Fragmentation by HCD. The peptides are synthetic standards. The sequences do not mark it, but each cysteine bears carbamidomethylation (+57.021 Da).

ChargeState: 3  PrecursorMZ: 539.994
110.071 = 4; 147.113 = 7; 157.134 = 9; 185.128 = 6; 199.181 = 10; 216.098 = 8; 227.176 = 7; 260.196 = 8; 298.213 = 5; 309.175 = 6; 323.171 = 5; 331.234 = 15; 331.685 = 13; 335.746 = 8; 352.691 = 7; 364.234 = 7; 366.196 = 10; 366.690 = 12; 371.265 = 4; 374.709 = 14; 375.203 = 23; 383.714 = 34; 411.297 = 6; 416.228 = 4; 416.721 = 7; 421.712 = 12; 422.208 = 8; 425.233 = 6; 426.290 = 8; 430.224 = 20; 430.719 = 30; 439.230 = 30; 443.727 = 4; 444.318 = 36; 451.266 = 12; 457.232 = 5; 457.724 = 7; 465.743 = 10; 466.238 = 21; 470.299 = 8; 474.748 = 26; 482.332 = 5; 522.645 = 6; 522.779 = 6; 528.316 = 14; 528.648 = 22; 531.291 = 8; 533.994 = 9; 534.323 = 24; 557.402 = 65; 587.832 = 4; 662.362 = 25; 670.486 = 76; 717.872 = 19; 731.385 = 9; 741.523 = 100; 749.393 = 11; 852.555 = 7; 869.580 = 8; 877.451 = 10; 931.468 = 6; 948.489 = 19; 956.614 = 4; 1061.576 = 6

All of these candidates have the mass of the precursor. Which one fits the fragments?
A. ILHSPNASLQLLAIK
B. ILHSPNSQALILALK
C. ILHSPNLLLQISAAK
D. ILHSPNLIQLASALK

Answer: B

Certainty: high, 99%
Peak identities: 147.11 is y1; 260.20 is y2; 331.23 is y3; 444.32 is y4; 557.40 is y5; 670.49 is y6; 335.75 is y6²⁺; 741.52 is y7; 371.27 is y7²⁺; 869.58 is y8; 956.61 is y9; 227.18 is b2; 364.23 is b3; 451.27 is b4; 662.36 is b6; 331.69 is b6²⁺; 749.39 is b7; 375.20 is b7²⁺; 877.45 is b8; 439.23 is b8²⁺; 948.49 is b9; 474.75 is b9²⁺; 1061.58 is b10; 531.29 is b10²⁺; 587.83 is b11²⁺; 852.56 is y8-NH3; 470.30 is y9-NH3²⁺; 323.17 is b6-NH3²⁺; 731.39 is b7-H2O; 366.20 is b7-H2O²⁺; 366.69 is b7-NH3²⁺; 430.22 is b8-H2O²⁺; 430.72 is b8-NH3²⁺; 931.47 is b9-NH3; 465.74 is b9-H2O²⁺; 466.24 is b9-NH3²⁺; 522.78 is b10-NH3²⁺; 199.18 is a2; 533.99 is precursor-H2O³⁺; 534.32 is precursor-NH3³⁺; 157.13 is int(AL-CO); 185.13 is int(AL); 216.10 is int(SQ); 298.21 is int(ALI); 411.30 is int(ALIL); 110.07 is immonium H